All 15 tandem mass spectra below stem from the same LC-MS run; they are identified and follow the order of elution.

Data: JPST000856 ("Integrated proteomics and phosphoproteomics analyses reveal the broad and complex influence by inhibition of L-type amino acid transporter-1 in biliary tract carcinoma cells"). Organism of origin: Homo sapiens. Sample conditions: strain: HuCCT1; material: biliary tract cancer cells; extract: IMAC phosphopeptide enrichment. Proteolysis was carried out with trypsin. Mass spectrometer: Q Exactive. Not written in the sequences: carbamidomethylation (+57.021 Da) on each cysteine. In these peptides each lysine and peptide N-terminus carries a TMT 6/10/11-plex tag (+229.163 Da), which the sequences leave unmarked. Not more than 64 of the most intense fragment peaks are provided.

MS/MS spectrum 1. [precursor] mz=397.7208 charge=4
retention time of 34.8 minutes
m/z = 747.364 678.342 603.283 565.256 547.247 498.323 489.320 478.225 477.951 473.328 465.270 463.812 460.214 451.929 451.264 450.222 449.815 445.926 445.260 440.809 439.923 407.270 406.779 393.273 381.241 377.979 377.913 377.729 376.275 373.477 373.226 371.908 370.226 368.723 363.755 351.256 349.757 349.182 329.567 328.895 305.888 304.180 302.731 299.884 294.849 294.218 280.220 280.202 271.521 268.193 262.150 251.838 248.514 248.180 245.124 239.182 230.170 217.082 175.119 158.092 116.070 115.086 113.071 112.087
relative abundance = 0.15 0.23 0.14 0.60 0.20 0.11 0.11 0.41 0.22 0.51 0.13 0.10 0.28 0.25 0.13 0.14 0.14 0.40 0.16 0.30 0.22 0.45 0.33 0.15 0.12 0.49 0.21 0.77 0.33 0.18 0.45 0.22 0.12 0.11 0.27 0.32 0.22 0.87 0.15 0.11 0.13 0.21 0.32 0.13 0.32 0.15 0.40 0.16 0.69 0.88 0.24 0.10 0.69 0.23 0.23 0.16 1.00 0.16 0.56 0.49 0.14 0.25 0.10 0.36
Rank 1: KRS(+79.97)ISESSR
Est. probability: 99%
Fragment ions: y(1) (175.12), y(2) (262.15), y(3) (349.18), y(4) (478.23), y(5) (565.26), y(6) (678.34), b(1) 2+ (294.22), b(2) 3+ (248.51), b(3) 3+ (304.18), y(1)-NH3 (158.09), y(2)-NH3 (245.12), y(4)-H2O (460.21), y(5)-H2O (547.25), y(7)-H3PO4 (747.36), b(2)-NH3 2+ (363.76), b(3)-H3PO4 2+ (406.78), precursor-H3PO4 4+ (373.23), immonium R-NH3 (112.09), intact tag (230.17), precursor-H3PO4 4+ iso1 (373.48)

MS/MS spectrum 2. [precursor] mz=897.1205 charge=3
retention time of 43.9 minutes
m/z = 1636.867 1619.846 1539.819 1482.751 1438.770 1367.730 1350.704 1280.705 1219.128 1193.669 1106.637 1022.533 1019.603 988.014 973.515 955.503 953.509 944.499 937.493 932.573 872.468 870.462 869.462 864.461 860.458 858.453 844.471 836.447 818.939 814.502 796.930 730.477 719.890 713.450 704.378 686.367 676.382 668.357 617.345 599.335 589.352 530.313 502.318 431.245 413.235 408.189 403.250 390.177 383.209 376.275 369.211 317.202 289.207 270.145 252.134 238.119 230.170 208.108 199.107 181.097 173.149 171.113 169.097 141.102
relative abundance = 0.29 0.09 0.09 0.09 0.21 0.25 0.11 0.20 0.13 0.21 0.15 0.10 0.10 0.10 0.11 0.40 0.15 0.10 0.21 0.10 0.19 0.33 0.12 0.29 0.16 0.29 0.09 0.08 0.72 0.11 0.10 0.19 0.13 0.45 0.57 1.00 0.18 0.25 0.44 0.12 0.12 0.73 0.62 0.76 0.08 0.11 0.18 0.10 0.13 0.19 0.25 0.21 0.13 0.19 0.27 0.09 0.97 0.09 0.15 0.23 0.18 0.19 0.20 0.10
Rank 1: SNVSSPAT(+79.97)PTASSSSSTTPTRK
Est. probability: 98%
Fragment ions: y(1) (376.28), y(4) (730.48), y(6) (932.57), y(7) (1019.60), y(8) (1106.64), y(9) (1193.67), y(10) (1280.71), y(11) (1367.73), y(12) (1438.77), y(12) 2+ (719.89), y(13) (1539.82), y(14) (1636.87), y(14) 2+ (818.94), b(1) (317.20), b(2) (431.25), b(3) (530.31), b(4) (617.35), b(5) (704.38), b(7) (872.47), y(4)-NH3 (713.45), y(5)-NH3 (814.50), y(11)-NH3 (1350.70), y(14)-NH3 (1619.85), y(15)-H3PO4 2+ (860.46), y(17)-H3PO4 2+ (944.50), y(18)-H3PO4 2+ (988.01), b(2)-H2O (413.24), b(4)-H2O (599.34), b(5)-H2O (686.37), b(8)-H3PO4 (955.50), a(1) (289.21), a(2) (403.25), a(3) (502.32), a(4) (589.35), a(5) (676.38), a(7) (844.47), precursor-H3PO4 3+ (864.46), int(PA-CO) (141.10), int(PA) (169.10), int(PT-CO) (171.11), int(PT-H2O) (181.10), int(PT) (199.11), int(PTA-H2O) (252.13), int(PTA) (270.15), intact tag (230.17)

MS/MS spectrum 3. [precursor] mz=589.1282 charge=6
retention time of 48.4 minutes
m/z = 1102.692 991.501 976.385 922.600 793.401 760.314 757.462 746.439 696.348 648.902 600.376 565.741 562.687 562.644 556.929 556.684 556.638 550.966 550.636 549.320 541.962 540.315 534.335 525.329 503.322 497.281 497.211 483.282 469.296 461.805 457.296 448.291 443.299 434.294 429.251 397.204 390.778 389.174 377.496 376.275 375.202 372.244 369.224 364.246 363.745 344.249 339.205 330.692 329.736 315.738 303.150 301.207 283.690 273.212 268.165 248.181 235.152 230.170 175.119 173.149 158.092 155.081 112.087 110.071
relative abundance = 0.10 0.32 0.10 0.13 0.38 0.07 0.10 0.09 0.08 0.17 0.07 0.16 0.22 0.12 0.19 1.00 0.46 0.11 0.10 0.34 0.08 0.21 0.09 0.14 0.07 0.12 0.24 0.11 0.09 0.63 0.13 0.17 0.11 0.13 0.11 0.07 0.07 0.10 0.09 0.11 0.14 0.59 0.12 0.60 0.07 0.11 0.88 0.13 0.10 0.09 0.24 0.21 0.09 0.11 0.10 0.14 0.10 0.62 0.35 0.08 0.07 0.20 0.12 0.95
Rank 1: AKS(+79.97)PAPGLASGDRPPSVSSVHSEGDCNRR
Est. probability: 90%
Fragment ions: y(1) (175.12), y(4) 2+ (303.15), y(6) 2+ (389.17), y(8) 2+ (497.21), y(9) 2+ (565.74), y(9) 3+ (377.50), b(1) (301.21), b(2) 2+ (329.74), b(5) 2+ (497.28), y(1)-NH3 (158.09), y(6)-NH3 (760.31), y(8)-NH3 (976.39), b(3)-H3PO4 2+ (364.25), b(5)-H3PO4 2+ (448.29), b(7)-H3PO4 2+ (525.33), a(1) (273.21), int(PGL) (268.17), int(APGL) (339.21), immonium H (110.07), immonium R-NH3 (112.09), intact tag (230.17)

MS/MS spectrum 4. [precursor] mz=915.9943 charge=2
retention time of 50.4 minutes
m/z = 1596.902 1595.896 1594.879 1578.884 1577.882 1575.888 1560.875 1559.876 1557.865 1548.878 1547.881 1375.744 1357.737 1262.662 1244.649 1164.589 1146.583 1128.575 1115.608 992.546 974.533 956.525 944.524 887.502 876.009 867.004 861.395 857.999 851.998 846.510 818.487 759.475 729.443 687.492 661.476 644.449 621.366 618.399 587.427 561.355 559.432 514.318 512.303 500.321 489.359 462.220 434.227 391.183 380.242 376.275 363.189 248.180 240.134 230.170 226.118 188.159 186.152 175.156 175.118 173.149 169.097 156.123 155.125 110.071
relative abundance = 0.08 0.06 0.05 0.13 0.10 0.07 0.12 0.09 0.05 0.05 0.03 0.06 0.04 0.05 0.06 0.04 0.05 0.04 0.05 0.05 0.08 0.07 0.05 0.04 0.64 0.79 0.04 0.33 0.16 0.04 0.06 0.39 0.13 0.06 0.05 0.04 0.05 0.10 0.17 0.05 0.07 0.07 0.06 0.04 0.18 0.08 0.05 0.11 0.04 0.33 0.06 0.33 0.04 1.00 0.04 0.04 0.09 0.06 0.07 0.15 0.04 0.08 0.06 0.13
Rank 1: KGDSS(+79.97)AEELK
Est. probability: 98%
Fragment ions: y(1) (376.28), y(2) (489.36), y(3) (618.40), y(5) (818.49), b(1) (587.43), b(2) (644.45), b(3) (759.48), b(4) (846.51), y(6)-H3PO4 (887.50), y(7)-H3PO4 (974.53), y(9)-H3PO4 (1146.58), b(7)-H3PO4 (1115.61), b(8)-H3PO4 (1244.65), b(9)-H3PO4 (1357.74), a(1) (559.43), precursor-H3PO4 2+ (867.00), intact tag (230.17)

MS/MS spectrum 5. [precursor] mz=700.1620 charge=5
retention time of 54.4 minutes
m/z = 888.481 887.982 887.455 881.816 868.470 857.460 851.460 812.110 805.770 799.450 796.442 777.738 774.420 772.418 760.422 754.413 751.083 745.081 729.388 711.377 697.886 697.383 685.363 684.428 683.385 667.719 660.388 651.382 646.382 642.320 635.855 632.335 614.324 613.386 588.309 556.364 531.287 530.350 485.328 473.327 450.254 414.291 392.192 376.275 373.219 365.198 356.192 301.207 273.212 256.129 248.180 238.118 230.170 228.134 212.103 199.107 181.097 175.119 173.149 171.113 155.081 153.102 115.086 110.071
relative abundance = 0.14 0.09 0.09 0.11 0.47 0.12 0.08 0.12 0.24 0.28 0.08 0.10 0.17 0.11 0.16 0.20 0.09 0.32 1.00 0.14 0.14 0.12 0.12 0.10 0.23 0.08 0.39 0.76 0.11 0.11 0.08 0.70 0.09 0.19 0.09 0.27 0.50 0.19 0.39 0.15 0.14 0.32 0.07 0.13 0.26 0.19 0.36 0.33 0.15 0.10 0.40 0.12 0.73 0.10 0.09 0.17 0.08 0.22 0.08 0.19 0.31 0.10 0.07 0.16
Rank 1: ALAAGADS(+79.97)PKTEEARPSPAPGPGTPTGTPTR
Est. probability: 90%
Could also be: ALAAGADSPKTEEARPS(+79.97)PAPGPGTPTGTPTR, probability 5%
The peaks do not settle the modification site.
Fragment ions under the best match: y(1) (175.12), y(3) (373.22), y(5) (531.29), y(6) (632.34), y(7) (729.39), y(7) 2+ (365.20), y(9) (887.46), b(1) (301.21), b(2) (414.29), b(3) (485.33), b(4) (556.36), b(5) (613.39), b(6) (684.43), b(7) (799.45), y(3)-NH3 (356.19), y(6)-H2O (614.32), y(7)-H2O (711.38), b(8)-H3PO4 (868.47), a(1) (273.21), int(PG) (155.08), int(TP-CO) (171.11), int(TP-H2O) (181.10), int(TP) (199.11), int(GPG) (212.10), int(SPA-H2O) (238.12), int(SPA) (256.13), intact tag (230.17)

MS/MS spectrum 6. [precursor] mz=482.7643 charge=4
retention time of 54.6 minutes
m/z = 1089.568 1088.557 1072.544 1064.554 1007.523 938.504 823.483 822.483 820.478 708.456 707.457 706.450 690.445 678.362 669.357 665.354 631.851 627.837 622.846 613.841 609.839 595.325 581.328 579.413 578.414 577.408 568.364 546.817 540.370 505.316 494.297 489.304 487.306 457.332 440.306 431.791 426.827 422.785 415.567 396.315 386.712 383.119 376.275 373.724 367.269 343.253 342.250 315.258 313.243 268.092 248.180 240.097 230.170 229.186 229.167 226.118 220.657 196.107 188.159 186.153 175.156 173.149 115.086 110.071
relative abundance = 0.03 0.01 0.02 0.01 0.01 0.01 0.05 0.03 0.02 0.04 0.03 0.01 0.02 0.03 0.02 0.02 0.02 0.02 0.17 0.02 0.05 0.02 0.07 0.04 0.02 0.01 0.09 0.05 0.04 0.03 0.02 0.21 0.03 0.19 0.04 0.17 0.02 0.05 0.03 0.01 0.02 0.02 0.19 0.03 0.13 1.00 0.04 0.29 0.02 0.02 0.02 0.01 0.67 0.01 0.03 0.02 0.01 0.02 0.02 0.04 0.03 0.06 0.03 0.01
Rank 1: LPQTS(+79.97)DDEKK
Est. probability: 95%
Fragment ions: y(1) (376.28), y(2) 2+ (367.27), y(3) 2+ (431.79), y(4) 2+ (489.30), y(5) 2+ (546.82), b(1) (343.25), b(2) (440.31), b(3) (568.36), y(3)-H2O 2+ (422.79), y(6)-H3PO4 2+ (581.33), y(7)-H3PO4 2+ (631.85), a(1) (315.26), a(3) (540.37), int(PQ) (226.12), int(EK) (487.31), intact tag (230.17)

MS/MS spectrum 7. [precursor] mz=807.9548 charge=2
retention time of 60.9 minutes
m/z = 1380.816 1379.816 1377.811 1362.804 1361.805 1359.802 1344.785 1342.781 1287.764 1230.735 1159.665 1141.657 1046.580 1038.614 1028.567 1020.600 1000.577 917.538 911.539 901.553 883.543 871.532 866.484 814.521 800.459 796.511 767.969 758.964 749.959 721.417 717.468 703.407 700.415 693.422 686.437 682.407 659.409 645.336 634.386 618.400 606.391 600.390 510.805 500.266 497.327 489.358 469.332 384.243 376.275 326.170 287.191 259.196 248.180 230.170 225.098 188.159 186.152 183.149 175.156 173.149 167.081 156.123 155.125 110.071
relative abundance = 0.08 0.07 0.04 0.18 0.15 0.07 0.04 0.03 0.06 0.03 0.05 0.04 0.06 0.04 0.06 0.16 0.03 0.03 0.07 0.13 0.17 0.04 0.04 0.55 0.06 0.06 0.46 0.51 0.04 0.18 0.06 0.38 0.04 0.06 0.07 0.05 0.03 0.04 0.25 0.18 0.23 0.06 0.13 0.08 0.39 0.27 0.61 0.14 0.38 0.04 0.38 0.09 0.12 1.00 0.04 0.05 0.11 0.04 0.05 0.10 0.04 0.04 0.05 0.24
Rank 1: GPIHS(+79.97)PVELK
Est. probability: 99%
Fragment ions: y(1) (376.28), y(2) (489.36), y(3) (618.40), y(4) (717.47), y(5) (814.52), b(1) (287.19), b(2) (384.24), b(3) (497.33), b(4) (634.39), y(3)-H2O (600.39), y(5)-H2O (796.51), y(6)-H3PO4 (883.54), y(7)-H3PO4 (1020.60), y(7)-H3PO4 2+ (510.81), y(9)-H3PO4 (1230.74), b(5)-H3PO4 (703.41), b(6)-H3PO4 (800.46), b(8)-H3PO4 (1028.57), b(9)-H3PO4 (1141.66), a(1) (259.20), a(3) (469.33), a(4) (606.39), precursor-H3PO4 2+ (758.96), int(PVE) (326.17), immonium H (110.07), intact tag (230.17)

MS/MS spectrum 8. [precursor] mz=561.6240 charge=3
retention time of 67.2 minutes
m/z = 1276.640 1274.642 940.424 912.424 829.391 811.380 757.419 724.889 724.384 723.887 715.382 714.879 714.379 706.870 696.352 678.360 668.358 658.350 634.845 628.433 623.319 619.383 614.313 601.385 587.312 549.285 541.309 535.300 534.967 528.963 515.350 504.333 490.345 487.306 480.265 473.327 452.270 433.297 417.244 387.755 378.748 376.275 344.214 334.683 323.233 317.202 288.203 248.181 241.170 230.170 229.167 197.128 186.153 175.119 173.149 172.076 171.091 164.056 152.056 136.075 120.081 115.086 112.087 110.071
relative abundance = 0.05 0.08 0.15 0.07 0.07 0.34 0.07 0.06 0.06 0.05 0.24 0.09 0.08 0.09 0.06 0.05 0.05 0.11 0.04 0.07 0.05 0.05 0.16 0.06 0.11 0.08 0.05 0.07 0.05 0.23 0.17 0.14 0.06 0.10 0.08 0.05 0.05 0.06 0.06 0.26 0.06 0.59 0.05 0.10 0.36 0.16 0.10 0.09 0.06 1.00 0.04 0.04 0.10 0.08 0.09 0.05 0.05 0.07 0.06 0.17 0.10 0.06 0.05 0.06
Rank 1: SYS(+79.97)FDEIRK
Est. probability: 99%
Fragment ions: y(1) (376.28), y(3) 2+ (323.23), y(4) 2+ (387.76), b(1) (317.20), b(2) (480.27), y(2)-NH3 (515.35), y(3)-NH3 (628.43), y(4)-H2O 2+ (378.75), y(8)-H3PO4 2+ (634.85), b(3)-H3PO4 (549.29), b(4)-H3PO4 (696.35), b(5)-H3PO4 (811.38), b(6)-H3PO4 (940.42), a(2) (452.27), precursor-H3PO4 3+ (528.96), immonium R-NH3 (112.09), immonium F (120.08), immonium Y (136.08), intact tag (230.17)

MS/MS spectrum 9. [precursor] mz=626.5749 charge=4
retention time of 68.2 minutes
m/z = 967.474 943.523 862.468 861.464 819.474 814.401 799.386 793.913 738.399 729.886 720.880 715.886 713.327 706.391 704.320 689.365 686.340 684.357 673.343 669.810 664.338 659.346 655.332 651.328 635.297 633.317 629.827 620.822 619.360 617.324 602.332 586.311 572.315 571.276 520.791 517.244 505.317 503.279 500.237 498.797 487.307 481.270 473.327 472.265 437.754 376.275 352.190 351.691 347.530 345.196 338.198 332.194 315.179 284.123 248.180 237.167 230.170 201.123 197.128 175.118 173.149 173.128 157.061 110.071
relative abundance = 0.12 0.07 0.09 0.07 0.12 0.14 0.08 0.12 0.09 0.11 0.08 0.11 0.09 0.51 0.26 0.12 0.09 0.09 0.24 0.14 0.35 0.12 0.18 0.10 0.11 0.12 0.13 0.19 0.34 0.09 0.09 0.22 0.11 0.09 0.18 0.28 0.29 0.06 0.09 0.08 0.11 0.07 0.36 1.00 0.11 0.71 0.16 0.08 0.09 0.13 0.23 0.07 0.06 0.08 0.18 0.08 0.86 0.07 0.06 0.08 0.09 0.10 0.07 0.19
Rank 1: DGDKS(+79.97)PMSSLQISNEK
Est. probability: 99%
Fragment ions: y(1) (376.28), y(2) (505.32), y(3) (619.36), y(4) (706.39), y(5) (819.47), b(1) (345.20), b(3) (517.24), b(4) 2+ (437.75), b(7) 2+ (635.30), y(2)-H2O (487.31), y(3)-NH3 (602.33), y(4)-NH3 (689.37), b(5)-H3PO4 (943.52), b(5)-H3PO4 2+ (472.27), b(6)-H3PO4 2+ (520.79), b(7)-H3PO4 2+ (586.31), b(8)-H3PO4 2+ (629.83), b(8)-H2O 2+ (669.81), b(9)-H3PO4 2+ (673.34), b(9)-H2O 2+ (713.33), b(10)-H3PO4 2+ (729.89), b(11)-H3PO4 2+ (793.91), int(SL-CO) (173.13), int(SL) (201.12), intact tag (230.17)

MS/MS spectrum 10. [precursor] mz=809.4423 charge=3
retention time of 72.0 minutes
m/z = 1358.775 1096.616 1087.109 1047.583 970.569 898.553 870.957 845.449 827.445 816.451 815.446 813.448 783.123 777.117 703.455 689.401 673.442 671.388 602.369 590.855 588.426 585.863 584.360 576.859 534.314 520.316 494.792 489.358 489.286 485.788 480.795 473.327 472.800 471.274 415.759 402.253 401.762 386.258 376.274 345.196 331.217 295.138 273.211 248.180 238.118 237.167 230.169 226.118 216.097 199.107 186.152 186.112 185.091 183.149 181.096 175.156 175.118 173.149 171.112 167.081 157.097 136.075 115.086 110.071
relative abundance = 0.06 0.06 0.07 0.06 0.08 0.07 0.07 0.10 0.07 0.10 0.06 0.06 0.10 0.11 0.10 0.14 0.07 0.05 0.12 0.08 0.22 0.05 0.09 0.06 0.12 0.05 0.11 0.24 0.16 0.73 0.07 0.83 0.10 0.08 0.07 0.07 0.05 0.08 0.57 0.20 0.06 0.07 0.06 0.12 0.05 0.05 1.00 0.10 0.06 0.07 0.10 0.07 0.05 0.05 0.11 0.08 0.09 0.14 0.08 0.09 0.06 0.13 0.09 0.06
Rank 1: DAGKGT(+79.97)PLTNTEDVLK
Est. probability: 99%
Fragment ions: y(1) (376.27), y(2) (489.36), y(3) (588.43), y(4) (703.46), y(7) (1047.58), y(10) (1358.78), b(1) (345.20), b(4) 2+ (415.76), b(6)-H3PO4 (970.57), b(6)-H3PO4 2+ (485.79), b(7)-H3PO4 2+ (534.31), b(8)-H3PO4 2+ (590.86), b(12)-H3PO4 2+ (813.45), b(13)-H3PO4 2+ (870.96), intact tag (230.17)

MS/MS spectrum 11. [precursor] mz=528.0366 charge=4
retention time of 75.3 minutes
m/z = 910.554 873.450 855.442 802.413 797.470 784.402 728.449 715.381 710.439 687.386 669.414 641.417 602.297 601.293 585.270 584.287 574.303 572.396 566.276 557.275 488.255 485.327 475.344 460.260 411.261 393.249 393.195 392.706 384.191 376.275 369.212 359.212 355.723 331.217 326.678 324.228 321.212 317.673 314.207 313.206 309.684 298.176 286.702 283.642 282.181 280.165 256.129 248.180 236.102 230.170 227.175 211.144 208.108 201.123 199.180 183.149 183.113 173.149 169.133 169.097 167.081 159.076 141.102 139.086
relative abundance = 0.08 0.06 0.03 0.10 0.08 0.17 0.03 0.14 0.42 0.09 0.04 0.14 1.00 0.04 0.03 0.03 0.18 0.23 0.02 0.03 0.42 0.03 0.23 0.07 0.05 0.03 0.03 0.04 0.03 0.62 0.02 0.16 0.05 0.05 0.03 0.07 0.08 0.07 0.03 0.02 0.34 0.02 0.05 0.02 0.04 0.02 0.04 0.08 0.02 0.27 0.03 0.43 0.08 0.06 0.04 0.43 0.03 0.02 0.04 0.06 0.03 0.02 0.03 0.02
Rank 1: EENISAPLISSS(+79.97)PVK
Est. probability: 98%
Fragment ions: y(1) (376.28), y(2) (475.34), y(3) (572.40), y(3) 2+ (286.70), b(1) (359.21), b(2) (488.26), b(3) (602.30), b(4) (715.38), b(5) (802.41), b(6) (873.45), y(4)-H3PO4 (641.42), y(4)-H3PO4 2+ (321.21), y(5)-H3PO4 (728.45), b(3)-H2O (584.29), b(3)-NH3 (585.27), b(5)-H2O (784.40), b(6)-H2O (855.44), a(1) (331.22), a(2) (460.26), a(3) (574.30), a(4) (687.39), int(AP-CO) (141.10), int(SA) (159.08), int(AP) (169.10), int(IS-H2O) (183.11), int(PL-CO) (183.15), int(LI-CO) (199.18), int(IS) (201.12), int(PL) (211.14), int(LI) (227.18), int(SAP) (256.13), int(APL) (282.18), int(LIS) (314.21), int(PLI) (324.23), int(ISAP) (369.21), int(PLIS) (411.26), intact tag (230.17)

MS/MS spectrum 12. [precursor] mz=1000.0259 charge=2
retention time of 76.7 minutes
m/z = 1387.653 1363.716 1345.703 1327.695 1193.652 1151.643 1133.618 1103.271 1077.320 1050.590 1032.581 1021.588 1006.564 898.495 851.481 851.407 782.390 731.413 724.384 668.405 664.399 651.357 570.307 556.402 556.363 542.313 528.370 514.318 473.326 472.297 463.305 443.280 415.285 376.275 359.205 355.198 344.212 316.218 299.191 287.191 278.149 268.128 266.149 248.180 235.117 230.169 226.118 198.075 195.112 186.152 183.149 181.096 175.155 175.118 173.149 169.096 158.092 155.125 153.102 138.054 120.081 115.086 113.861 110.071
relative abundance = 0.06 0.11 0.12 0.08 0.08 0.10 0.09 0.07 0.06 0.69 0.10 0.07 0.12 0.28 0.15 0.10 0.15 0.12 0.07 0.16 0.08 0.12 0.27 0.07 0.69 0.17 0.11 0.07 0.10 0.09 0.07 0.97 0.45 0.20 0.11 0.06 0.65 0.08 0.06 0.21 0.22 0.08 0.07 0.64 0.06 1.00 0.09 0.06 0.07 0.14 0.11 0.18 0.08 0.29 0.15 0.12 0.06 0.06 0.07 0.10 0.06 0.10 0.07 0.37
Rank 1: NVIPDT(+79.97)PPSTPLVPSR
Est. probability: 98%
Fragment ions: y(1) (175.12), y(3) (359.21), y(6) (668.41), y(10) (1050.59), b(1) (344.21), b(2) (443.28), b(3) (556.36), y(1)-NH3 (158.09), y(10)-H2O (1032.58), y(11)-H3PO4 (1133.62), y(13)-H3PO4 (1345.70), b(6)-H3PO4 (851.48), a(1) (316.22), a(2) (415.29), a(3) (528.37), int(PP) (195.11), intact tag (230.17)

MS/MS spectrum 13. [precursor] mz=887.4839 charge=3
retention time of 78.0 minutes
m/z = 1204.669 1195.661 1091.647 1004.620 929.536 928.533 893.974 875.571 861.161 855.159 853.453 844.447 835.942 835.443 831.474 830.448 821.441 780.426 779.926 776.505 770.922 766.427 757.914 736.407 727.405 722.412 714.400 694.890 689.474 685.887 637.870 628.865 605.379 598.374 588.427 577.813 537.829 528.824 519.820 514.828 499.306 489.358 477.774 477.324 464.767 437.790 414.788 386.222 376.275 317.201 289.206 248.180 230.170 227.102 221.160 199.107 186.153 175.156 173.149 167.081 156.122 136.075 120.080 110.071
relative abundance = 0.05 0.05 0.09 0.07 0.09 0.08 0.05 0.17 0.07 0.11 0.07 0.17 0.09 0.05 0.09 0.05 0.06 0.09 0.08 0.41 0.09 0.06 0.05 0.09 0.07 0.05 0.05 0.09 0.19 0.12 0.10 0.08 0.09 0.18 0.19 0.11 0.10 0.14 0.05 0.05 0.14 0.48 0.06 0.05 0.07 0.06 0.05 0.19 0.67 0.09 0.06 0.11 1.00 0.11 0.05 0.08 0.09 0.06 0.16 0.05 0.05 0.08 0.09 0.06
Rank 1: SS(+79.97)LKAEAENTSEVSTVLK
Est. probability: 90%
Could also be: S(+79.97)SLKAEAENTSEVSTVLK, probability 10%
The peaks do not settle the modification site.
Fragment ions under the best match: y(1) (376.28), y(2) (489.36), y(3) (588.43), y(4) (689.47), y(5) (776.51), y(6) (875.57), y(7) (1004.62), y(8) (1091.65), b(1) (317.20), b(4) 2+ (477.77), b(6) 2+ (577.81), b(2)-H3PO4 (386.22), b(3)-H3PO4 (499.31), b(6)-H3PO4 2+ (528.82), b(8)-H3PO4 2+ (628.87), b(9)-H3PO4 2+ (685.89), b(10)-H3PO4 2+ (736.41), b(11)-H3PO4 2+ (779.93), b(12)-H3PO4 2+ (844.45), b(13)-H3PO4 2+ (893.97), a(1) (289.21), intact tag (230.17), b(11)-H3PO4 2+ iso1 (780.43)

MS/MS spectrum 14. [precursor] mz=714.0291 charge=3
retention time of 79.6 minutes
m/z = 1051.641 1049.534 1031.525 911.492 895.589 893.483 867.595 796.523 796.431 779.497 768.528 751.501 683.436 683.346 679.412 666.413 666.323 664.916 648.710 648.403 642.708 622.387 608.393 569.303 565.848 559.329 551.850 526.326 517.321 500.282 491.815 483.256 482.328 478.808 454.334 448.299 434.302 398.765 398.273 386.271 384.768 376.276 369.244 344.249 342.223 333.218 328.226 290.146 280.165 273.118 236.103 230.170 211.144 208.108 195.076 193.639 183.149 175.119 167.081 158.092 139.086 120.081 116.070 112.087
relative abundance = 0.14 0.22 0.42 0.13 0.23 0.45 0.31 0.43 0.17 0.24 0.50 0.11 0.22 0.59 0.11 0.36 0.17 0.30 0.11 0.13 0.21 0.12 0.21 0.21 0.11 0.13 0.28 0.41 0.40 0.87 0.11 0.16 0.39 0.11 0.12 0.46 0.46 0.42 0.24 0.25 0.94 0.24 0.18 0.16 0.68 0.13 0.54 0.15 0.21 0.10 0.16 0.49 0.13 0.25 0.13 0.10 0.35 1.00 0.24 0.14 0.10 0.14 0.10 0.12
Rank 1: RIPSIVSS(+79.97)PLNS(+79.97)PLDR
Est. probability: 95%
Fragment ions: y(1) (175.12), y(2) (290.15), y(4) (500.28), b(1) (386.27), b(1) 2+ (193.64), b(4) (683.44), b(4) 2+ (342.22), b(5) (796.52), b(5) 2+ (398.77), b(6) (895.59), b(6) 2+ (448.30), b(7) 2+ (491.82), y(1)-NH3 (158.09), y(2)-NH3 (273.12), y(4)-NH3 (483.26), y(5)-H3PO4 (569.30), y(6)-H3PO4 (683.35), y(7)-H3PO4 (796.43), y(8)-H3PO4 (893.48), b(2)-NH3 (482.33), b(4)-NH3 (666.41), b(4)-H2O 2+ (333.22), b(5)-NH3 (779.50), b(8)-H3PO4 (1051.64), b(8)-H3PO4 2+ (526.33), a(5) (768.53), a(6) (867.60), int(IP-CO) (183.15), int(IP) (211.14), immonium R-NH3 (112.09), intact tag (230.17)

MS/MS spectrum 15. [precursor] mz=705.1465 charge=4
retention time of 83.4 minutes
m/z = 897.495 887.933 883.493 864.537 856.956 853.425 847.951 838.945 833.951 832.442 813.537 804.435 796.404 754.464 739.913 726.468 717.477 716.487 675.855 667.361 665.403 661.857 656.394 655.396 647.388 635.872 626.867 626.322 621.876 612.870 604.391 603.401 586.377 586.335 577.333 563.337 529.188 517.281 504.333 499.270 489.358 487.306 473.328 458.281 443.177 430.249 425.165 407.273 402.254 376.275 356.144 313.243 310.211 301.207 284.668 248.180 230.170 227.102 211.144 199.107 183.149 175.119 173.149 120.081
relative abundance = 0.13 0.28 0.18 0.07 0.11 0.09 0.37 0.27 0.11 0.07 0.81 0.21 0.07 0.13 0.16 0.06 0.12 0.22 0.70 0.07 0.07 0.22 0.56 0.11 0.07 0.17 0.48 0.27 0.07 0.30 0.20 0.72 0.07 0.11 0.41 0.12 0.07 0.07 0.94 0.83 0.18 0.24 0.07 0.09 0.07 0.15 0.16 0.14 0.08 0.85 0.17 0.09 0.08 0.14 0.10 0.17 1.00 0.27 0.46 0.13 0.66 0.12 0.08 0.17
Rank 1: AES(+79.97)PAEKVPEESVLPLVQK
Est. probability: 99%
Fragment ions: y(1) (376.28), y(2) (504.33), y(3) (603.40), y(4) (716.49), y(5) (813.54), y(5) 2+ (407.27), b(1) (301.21), b(2) (430.25), b(7) 2+ (626.32), b(8) 2+ (675.86), b(11) 2+ (853.43), y(2)-NH3 (487.31), y(3)-NH3 (586.38), y(9)-NH3 2+ (612.87), b(3)-H3PO4 (499.27), b(5)-H3PO4 (667.36), b(6)-H3PO4 (796.40), b(7)-H3PO4 2+ (577.33), b(8)-H3PO4 2+ (626.87), b(10)-H3PO4 2+ (739.91), b(11)-H3PO4 2+ (804.44), b(12)-H3PO4 2+ (847.95), b(12)-H2O 2+ (887.93), a(2) (402.25), int(LP-CO) (183.15), int(PE-CO) (199.11), int(LP) (211.14), int(PE) (227.10), int(VLP) (310.21), int(PEE) (356.14), int(PEES) (443.18), int(PAEK) (655.40), int(PAEKV) (754.46), intact tag (230.17)